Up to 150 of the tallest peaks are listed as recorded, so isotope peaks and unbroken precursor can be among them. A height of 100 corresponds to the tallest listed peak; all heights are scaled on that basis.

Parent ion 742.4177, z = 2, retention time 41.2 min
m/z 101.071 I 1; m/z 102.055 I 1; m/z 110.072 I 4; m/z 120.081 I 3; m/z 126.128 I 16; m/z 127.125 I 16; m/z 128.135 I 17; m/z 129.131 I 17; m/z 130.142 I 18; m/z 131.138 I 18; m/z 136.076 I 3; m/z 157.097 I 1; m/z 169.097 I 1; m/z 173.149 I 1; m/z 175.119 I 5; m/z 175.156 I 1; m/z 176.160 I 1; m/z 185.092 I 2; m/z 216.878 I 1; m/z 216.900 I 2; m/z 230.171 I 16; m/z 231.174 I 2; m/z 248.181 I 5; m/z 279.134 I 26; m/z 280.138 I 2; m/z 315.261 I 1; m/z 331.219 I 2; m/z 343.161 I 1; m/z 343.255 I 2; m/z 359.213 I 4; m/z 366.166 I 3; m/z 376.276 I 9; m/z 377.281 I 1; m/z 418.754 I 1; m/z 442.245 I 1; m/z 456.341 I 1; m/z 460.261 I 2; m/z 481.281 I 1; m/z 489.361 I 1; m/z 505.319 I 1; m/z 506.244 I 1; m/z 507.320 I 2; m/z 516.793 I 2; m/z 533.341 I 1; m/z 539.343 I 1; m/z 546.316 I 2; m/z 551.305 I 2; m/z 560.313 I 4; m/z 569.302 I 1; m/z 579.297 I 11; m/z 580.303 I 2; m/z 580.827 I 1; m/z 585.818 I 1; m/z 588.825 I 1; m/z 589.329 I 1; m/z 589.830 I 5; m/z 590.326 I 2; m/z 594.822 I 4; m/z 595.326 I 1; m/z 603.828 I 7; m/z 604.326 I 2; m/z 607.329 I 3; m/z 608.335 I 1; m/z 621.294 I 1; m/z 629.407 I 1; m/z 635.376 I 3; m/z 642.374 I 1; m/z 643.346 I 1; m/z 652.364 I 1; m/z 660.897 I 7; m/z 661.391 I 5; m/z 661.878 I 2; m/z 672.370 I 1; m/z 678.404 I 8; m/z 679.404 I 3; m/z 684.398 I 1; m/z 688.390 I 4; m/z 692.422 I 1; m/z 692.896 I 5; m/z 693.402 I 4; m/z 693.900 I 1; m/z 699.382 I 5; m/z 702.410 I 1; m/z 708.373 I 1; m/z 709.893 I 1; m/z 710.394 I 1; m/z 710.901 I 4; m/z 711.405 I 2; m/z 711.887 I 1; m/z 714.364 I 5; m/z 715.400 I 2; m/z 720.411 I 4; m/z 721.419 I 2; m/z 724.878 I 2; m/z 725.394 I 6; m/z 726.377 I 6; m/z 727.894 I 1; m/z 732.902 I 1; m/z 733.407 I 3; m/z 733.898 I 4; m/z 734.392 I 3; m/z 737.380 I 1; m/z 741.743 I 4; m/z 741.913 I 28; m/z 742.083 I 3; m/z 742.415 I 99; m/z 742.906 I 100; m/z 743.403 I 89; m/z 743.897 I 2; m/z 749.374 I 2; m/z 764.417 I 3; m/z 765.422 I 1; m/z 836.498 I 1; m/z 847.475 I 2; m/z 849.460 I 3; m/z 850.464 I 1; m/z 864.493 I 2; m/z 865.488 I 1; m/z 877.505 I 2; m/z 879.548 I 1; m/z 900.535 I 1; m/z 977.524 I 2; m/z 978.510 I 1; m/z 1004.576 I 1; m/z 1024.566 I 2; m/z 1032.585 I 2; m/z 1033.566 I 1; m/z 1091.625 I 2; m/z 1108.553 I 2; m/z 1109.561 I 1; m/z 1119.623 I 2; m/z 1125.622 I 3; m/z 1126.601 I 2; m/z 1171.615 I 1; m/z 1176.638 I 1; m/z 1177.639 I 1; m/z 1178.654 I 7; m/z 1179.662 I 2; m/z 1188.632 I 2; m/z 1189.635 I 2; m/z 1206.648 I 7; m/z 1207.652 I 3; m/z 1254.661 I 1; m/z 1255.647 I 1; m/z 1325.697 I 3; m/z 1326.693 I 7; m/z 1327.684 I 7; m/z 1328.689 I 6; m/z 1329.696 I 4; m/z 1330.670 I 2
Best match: [+229.1629]-ETFIEQMK[+229.1629] (0.99)
Chemical formula: C61[13C]8H112N12[15N]2O19S; Error: +3.4 ppm; Share of listed intensity explained: 36%; Bond coverage: 7 of 7; Measured neutral mass: 1482.821 Da
What each peak is: immonium Q = 101.07 | immonium E = 102.06 | immonium F = 120.08 | reporter = 126.13 | reporter = 127.13 | reporter = 128.14 | reporter = 129.13 | reporter = 130.14 | reporter = 131.14 | whole tag = 230.17 | whole tag 13C = 231.17 | a1 = 331.22 | b1 = 359.21 | y1 = 376.28 | y1 13C = 377.28 | b2-H2O = 442.25 | b2 = 460.26 | y2 = 507.32 | b3 = 607.33 | b3 13C = 608.34 | y3 = 635.38 | a4 = 692.42 | b4-H2O = 702.41 | b4 = 720.41 | b4 13C = 721.42 | prec-H2O++ = 733.41 | prec-NH3++ = 733.90 | prec++ = 742.42 | y4 = 764.42 | y4 13C = 765.42 | b5 = 849.46 | b5 13C = 850.46 | y5 = 877.51 | b6 = 977.52 | y6 = 1024.57 | b7 = 1108.55 | b7 13C = 1109.56 | y7 = 1125.62

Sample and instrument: Material from Rattus norvegicus was analysed. Conditions of this sample: material: adenohypophysis; multiplexed conditions: negative control and GnRH (gonadorelin) treated. Enzymatic digestion was performed using trypsin. Fragmentation by HCD; spectra measured on Q Exactive HF.